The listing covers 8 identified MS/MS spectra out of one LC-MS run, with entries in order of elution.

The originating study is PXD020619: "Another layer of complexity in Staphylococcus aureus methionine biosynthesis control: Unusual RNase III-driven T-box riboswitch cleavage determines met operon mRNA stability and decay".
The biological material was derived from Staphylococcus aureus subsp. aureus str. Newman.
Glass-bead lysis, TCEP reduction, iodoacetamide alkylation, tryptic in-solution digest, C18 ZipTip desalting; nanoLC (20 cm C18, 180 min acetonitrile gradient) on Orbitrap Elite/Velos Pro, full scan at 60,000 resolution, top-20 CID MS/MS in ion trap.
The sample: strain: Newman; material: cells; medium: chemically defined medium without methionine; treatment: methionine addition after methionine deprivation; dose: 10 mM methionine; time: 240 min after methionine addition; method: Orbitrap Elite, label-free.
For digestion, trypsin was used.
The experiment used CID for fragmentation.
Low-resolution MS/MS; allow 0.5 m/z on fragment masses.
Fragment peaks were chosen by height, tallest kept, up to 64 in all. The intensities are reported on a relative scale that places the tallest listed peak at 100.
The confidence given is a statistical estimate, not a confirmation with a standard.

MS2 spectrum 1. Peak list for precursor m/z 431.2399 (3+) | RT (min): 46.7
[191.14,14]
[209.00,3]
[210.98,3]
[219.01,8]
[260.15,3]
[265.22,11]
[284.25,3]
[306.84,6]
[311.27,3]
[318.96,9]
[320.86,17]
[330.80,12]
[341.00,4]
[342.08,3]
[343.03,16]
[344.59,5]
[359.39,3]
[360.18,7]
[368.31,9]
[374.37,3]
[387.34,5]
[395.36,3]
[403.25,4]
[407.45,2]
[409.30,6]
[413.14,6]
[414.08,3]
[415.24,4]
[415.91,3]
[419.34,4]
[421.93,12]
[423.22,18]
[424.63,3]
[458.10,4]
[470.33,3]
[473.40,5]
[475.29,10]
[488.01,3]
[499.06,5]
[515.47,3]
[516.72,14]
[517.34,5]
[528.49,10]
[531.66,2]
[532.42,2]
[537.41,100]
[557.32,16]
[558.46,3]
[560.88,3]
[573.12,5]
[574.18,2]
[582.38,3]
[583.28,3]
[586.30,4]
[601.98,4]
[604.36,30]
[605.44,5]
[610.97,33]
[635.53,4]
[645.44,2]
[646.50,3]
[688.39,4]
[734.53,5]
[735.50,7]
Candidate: AFKPIMENTLK, 0.99
Molecular formula: C59H98N14O16S | Calculated monoisotopic mass: 1290.7006 Da | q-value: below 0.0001
Matched peaks: 537.41: y9++, 610.97: y10++, 604.36: y5, 557.32: b5, 191.14: a2, 516.72: b9++, 475.29: y4, 528.49: y9-H2O++, 368.31: y6++, 219.01: b2, 605.44: y5 isotope, 688.39: b6, 558.46: b5 isotope, 260.15: y2

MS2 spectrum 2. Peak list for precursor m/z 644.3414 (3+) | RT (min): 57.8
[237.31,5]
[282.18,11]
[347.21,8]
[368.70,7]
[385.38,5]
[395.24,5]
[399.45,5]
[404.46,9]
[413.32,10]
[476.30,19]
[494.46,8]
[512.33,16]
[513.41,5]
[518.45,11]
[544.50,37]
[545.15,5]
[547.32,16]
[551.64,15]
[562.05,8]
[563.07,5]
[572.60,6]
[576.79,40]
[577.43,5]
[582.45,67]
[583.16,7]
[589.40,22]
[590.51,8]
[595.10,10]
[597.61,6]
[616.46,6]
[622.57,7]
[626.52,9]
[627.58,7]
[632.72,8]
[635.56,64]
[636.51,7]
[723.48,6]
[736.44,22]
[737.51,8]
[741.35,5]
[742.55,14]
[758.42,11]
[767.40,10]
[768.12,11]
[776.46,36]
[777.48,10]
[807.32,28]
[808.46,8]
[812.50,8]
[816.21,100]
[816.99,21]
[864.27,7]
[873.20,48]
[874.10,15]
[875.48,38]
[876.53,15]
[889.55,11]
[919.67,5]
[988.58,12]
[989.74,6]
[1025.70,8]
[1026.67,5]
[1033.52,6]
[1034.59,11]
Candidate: SVNPPKDTWVAFATNKR, 0.99
Molecular formula: C87H135N25O25 | Calculated monoisotopic mass: 1930.0061 Da | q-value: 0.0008
Matched peaks: 816.21: y14++, 582.45: y15+++, 873.20: y15++, 544.50: y14+++, 589.40: y5, 736.44: y6, 512.33: y13+++, 889.55: y8-NH3, 518.45: y4, 767.40: y13++, 404.46: y7++, 1025.70: b9, 737.51: y6 isotope, 590.51: y5 isotope, 368.70: y6++, 597.61: y10++, 1026.67: b9 isotope

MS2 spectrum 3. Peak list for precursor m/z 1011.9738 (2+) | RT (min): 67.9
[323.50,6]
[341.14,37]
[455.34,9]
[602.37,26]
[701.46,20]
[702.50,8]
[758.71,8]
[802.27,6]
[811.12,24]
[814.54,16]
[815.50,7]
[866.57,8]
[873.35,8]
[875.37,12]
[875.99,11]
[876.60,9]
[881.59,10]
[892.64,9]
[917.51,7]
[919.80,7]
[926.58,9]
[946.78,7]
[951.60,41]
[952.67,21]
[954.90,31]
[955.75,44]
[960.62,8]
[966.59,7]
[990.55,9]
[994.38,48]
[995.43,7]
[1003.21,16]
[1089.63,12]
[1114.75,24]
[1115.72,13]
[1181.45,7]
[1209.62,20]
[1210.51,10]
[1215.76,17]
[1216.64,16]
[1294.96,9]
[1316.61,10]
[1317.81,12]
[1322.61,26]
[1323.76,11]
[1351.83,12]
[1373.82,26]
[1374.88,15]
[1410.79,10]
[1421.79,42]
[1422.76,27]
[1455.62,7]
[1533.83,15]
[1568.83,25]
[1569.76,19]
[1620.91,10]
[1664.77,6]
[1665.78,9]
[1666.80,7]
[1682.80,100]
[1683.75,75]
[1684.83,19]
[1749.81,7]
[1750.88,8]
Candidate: IC(+57.02)ESC(+57.02)GTTYHLVFNPPK, 0.99
Molecular formula: C89H135N23O27S2 | Calculated monoisotopic mass: 2021.9339 Da | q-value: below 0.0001
Matched peaks: 1682.80: b14, 1683.75: b14 isotope, 955.75: y16++, 1421.79: b12, 951.60: y8, 341.14: y3, 1422.76: b12 isotope, 602.37: y5, 1322.61: b11, 1373.82: y12, 1568.83: b13, 1114.75: y9, 811.12: y14++, 952.67: y8 isotope, 1209.62: b10, 701.46: y6, 1569.76: b13 isotope, 1215.76: y10, 814.54: y7, 1003.21: prec-H2O++, 1216.64: y10 isotope, 1533.83: y13, 1374.88: y12 isotope, 1115.72: y9 isotope, 1323.76: b11 isotope, 1210.51: b10 isotope, 1620.91: y14, 1665.78: b14-NH3, 455.34: y4, 866.57: y15-H2O++, 1750.88: y15 isotope, 702.50: y6 isotope, 1666.80: b14-NH3 isotope, 815.50: y7 isotope, 1749.81: y15, 1181.45: a10, 1664.77: b14-H2O

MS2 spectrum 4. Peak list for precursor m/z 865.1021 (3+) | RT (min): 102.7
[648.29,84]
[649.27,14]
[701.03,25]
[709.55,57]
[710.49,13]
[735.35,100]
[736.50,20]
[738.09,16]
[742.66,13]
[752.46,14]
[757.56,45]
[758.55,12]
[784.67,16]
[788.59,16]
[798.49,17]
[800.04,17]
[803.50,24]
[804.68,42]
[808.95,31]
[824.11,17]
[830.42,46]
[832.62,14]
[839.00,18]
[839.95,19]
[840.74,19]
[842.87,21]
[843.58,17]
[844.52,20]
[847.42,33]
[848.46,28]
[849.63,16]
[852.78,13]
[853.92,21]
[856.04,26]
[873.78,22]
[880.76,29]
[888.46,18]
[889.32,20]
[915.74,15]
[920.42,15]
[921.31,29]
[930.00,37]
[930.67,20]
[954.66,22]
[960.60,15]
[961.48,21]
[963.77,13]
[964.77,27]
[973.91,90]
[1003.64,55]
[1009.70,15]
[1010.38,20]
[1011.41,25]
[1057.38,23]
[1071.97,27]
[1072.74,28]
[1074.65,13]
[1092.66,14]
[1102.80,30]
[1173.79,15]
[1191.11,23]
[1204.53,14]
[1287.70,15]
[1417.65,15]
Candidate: IEFGKTETGQILLADEISPDTC(+57.02)R, 0.90
Molecular formula: C111H181N29O40S | Calculated monoisotopic mass: 2592.2741 Da | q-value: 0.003
Matched peaks: 735.35: y6, 973.91: b18++, 648.29: y5, 930.00: b17++, 808.95: b15++, 1102.80: y20++, 873.78: b16++, 844.52: y15++, 1010.38: y18++, 736.50: y6 isotope, 888.46: b8-H2O, 649.27: y5 isotope, 1092.66: y9, 1204.53: b11

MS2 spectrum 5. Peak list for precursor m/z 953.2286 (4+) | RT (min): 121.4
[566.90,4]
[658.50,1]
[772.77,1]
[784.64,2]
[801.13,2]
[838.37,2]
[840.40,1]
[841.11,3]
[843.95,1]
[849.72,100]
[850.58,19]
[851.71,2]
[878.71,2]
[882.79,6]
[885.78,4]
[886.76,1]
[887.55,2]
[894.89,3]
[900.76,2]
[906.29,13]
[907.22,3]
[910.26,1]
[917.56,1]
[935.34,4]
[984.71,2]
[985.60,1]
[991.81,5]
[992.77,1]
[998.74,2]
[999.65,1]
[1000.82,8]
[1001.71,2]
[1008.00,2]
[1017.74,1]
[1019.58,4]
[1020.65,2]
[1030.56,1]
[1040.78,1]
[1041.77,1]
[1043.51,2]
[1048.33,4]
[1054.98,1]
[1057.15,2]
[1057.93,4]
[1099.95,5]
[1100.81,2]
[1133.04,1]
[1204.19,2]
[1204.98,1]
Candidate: VTVDVGIAEAKPEDYDALLIPGGFSPDHLRGDTEGR, 0.90
Molecular formula: C167H261N45O57 | Calculated monoisotopic mass: 3808.8908 Da | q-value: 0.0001
Matched peaks: 849.72: y16++, 906.29: y17++, 1000.82: b19++, 1057.15: b20++, 887.55: b17++

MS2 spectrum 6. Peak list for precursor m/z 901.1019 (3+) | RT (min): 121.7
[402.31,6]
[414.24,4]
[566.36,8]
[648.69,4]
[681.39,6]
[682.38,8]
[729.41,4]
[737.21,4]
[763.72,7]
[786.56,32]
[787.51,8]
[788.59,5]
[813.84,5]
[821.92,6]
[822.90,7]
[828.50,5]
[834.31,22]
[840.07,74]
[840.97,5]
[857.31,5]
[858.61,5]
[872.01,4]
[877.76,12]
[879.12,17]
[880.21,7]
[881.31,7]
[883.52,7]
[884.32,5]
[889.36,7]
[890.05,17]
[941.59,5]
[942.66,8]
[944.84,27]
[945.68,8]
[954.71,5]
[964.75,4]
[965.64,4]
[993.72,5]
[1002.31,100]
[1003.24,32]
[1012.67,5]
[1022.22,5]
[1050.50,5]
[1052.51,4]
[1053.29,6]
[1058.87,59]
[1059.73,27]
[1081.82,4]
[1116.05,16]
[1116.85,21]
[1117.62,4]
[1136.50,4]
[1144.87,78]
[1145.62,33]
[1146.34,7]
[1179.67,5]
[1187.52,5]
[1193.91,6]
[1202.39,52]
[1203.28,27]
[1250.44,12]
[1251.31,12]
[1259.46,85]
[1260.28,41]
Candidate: ALNDGDIDMNAFQHFAFLDQYKK, 0.90
Molecular formula: C122H177N31O37S | Calculated monoisotopic mass: 2700.2642 Da | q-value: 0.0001
Matched peaks: 1002.31: y16++, 1259.46: y21++, 1144.87: y19++, 840.07: y21+++, 1058.87: y17++, 1202.39: y20++, 786.56: y12++, 944.84: y15++, 879.12: y14++, 1116.05: y18++, 1250.44: y21-H2O++, 877.76: y22+++, 941.59: y7, 1012.67: y8, 954.71: b17++

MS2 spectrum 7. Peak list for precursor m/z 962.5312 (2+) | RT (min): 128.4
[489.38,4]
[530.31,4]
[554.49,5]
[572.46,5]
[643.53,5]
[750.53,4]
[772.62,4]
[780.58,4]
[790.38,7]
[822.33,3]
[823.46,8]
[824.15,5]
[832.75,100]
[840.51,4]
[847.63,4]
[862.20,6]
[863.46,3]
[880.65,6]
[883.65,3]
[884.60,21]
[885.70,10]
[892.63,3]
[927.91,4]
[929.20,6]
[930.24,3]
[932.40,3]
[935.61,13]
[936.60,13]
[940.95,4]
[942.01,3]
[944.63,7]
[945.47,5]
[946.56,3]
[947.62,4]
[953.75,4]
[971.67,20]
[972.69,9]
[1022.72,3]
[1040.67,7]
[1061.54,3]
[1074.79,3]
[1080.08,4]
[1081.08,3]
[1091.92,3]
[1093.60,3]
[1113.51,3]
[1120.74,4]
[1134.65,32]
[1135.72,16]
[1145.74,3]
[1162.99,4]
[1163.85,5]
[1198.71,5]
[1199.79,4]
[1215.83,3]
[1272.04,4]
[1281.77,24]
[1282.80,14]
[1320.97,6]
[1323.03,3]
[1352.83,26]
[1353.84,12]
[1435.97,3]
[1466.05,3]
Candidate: FIPTIAFYSPNALGAITK, 0.99
Molecular formula: C93H142N20O24 | Calculated monoisotopic mass: 1923.0506 Da | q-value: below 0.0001
Matched peaks: 832.75: y16++, 1134.65: y11, 1352.83: y13, 1281.77: y12, 884.60: y9, 971.67: y10, 1135.72: y11 isotope, 1282.80: y12 isotope, 935.61: b8-H2O, 1353.84: y13 isotope, 885.70: y9 isotope, 972.69: y10 isotope, 1040.67: b9, 643.53: b6, 554.49: b5-H2O, 572.46: b5, 772.62: b7-H2O, 489.38: y5, 1435.97: b13, 1022.72: b9-H2O

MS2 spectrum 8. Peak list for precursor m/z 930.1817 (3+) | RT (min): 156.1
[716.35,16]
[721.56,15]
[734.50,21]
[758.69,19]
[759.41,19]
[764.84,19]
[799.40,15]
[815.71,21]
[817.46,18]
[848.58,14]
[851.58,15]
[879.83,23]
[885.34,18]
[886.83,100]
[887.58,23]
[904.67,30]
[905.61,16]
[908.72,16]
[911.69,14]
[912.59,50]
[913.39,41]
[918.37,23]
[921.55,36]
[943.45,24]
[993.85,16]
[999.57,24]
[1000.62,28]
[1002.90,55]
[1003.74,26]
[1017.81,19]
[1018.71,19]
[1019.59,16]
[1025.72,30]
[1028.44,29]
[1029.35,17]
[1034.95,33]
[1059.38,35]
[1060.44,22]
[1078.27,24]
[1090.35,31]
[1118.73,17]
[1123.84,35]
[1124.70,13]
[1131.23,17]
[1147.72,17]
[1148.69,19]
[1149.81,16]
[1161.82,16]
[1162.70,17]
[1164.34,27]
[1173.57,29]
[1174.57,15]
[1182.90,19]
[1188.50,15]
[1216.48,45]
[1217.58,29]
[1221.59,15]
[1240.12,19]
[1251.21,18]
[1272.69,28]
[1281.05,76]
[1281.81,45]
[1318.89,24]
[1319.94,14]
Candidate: YSVLTAVGLLPIATAGINIEAMMIGAAK, 0.90
Molecular formula: C126H214N30O36S2 | Calculated monoisotopic mass: 2787.5278 Da | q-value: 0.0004
Matched peaks: 886.83: y18++, 921.55: y9, 1034.95: b21++, 904.67: b9, 1025.72: b21-H2O++, 1028.44: y21++, 943.45: y19++, 1318.89: y13, 734.50: b7, 1017.81: b10, 1148.69: y11, 764.84: b16++, 1149.81: y11 isotope, 905.61: b9 isotope, 721.56: y7, 1319.94: y13 isotope